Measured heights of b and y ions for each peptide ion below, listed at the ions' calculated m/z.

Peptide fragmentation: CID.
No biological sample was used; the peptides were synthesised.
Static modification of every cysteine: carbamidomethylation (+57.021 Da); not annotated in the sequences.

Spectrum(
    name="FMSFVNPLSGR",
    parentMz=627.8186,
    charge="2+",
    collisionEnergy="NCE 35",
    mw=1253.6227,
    ms2=[(232.1404, 4, "y2"), (279.1162, 19, "b2"), (319.1725, 9, "y3"), (366.1482, 10, "b3"), (371.7140, 2, "y7(2+)"), (432.2565, 2, "y4"), (488.7642, 14, "y9(2+)"), (513.2166, 7, "b4"), (529.3093, 46, "y5"), (554.2844, 6, "y10(2+)"), (612.2850, 25, "b5"), (643.3522, 73, "y6"), (726.3279, 13, "b6"), (742.4206, 39, "y7"), (823.3807, 1, "b7"), (889.4890, 20, "y8"), (936.4648, 6, "b8"), (976.5211, 100, "y9"), (1023.4968, 4, "b9")]
)

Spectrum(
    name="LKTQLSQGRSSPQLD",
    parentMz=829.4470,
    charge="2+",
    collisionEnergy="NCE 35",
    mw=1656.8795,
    ms2=[(242.1863, 3, "b2"), (343.2340, 5, "b3"), (400.2372, 1, "b7(2+)"), (471.2926, 4, "b4"), (472.2402, 25, "y4"), (550.3146, 2, "b10(2+)"), (559.2722, 5, "y5"), (584.3766, 8, "b5"), (593.8306, 4, "b11(2+)"), (594.3044, 2, "y11(2+)"), (642.3569, 7, "b12(2+)"), (646.3043, 2, "y6"), (658.3337, 1, "y12(2+)"), (671.4086, 7, "b6"), (706.3862, 36, "b13(2+)"), (708.8575, 2, "y13(2+)"), (762.9283, 100, "b14(2+)"), (772.9050, 22, "y14(2+)"), (799.4672, 11, "b7"), (802.4053, 8, "y7"), (856.4887, 2, "b8"), (859.4268, 30, "y8"), (987.4854, 12, "y9"), (1012.5898, 13, "b9"), (1074.5175, 68, "y10"), (1099.6218, 9, "b10"), (1186.6538, 52, "b11"), (1187.6014, 41, "y11"), (1283.7067, 3, "b12"), (1315.6600, 10, "y12"), (1416.7078, 30, "y13")]
)

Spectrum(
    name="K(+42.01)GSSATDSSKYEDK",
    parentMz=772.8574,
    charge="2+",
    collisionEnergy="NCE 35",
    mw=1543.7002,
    ms2=[(228.1343, 11, "b2"), (262.1397, 26, "y2"), (315.1663, 15, "b3"), (391.1823, 10, "y3"), (402.1983, 2, "b4"), (473.2354, 8, "b5"), (536.7433, 5, "y9(2+)"), (554.2457, 54, "y4"), (572.2618, 2, "y10(2+)"), (574.2831, 4, "b6"), (577.7698, 3, "b11(2+)"), (615.7779, 8, "y11(2+)"), (642.2911, 6, "b12(2+)"), (659.2939, 42, "y12(2+)"), (682.3406, 19, "y5"), (687.8046, 20, "y13(2+)"), (689.3101, 38, "b7"), (699.8046, 30, "b13(2+)"), (856.4047, 95, "y7"), (863.3741, 4, "b9"), (971.4316, 52, "y8"), (991.4691, 29, "b10"), (1072.4794, 100, "y9"), (1143.5165, 54, "y10"), (1154.5323, 23, "b11"), (1230.5485, 39, "y11"), (1283.5750, 72, "b12"), (1317.5804, 25, "y12"), (1374.6019, 11, "y13"), (1398.6019, 45, "b13")]
)

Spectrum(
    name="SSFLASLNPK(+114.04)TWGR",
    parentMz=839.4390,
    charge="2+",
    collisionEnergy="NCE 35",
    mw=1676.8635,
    ms2=[(322.1397, 4, "b3"), (418.2197, 9, "y3"), (435.2238, 5, "b4"), (486.7541, 4, "y7(2+)"), (506.2609, 9, "b5"), (519.2674, 18, "y4"), (586.8122, 1, "y9(2+)"), (593.2930, 4, "b6"), (622.3307, 5, "y10(2+)"), (678.8727, 9, "y11(2+)"), (706.3770, 7, "b7"), (723.8724, 2, "b12(2+)"), (752.4070, 8, "y12(2+)"), (761.4053, 5, "y5"), (820.4199, 12, "b8"), (858.4581, 100, "y6"), (917.4727, 2, "b9"), (972.5010, 83, "y7"), (1085.5851, 22, "y8"), (1159.6106, 7, "b10"), (1172.6171, 45, "y9"), (1243.6542, 24, "y10"), (1260.6583, 5, "b11"), (1356.7383, 2, "y11"), (1446.7375, 5, "b12"), (1503.8066, 2, "y12")]
)

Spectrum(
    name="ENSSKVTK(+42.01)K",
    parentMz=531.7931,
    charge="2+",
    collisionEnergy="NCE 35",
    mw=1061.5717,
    ms2=[(244.0928, 11, "b2"), (259.1708, 3, "y4(2+)"), (317.2183, 21, "y2"), (323.1638, 6, "b6(2+)"), (331.1248, 3, "b3"), (366.7343, 7, "y6(2+)"), (410.2504, 43, "y7(2+)"), (418.2660, 52, "y3"), (458.7404, 19, "b8(2+)"), (467.2718, 100, "y8(2+)"), (517.3344, 71, "y4"), (546.2518, 4, "b5"), (645.4294, 31, "y5"), (732.4614, 27, "y6"), (746.3679, 7, "b7"), (819.4935, 43, "y7"), (916.4734, 29, "b8")]
)